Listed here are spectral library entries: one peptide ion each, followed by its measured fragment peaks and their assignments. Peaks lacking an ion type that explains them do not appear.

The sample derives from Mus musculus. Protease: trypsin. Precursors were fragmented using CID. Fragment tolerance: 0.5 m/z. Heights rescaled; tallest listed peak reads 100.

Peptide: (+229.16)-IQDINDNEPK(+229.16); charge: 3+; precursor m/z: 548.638
pk 237.28 12 y2++
pk 376.35 8 y1
pk 377.48 2 y1 13C
pk 464.86 10 b6++
pk 473.31 60 y2
pk 474.26 5 y2 13C
pk 542.80 25 prec-H2O+++
pk 586.35 100 b3 or b8++
pk 602.36 3 y3
pk 928.46 4 b6
pk 1171.61 5 b8
Certainty: 99%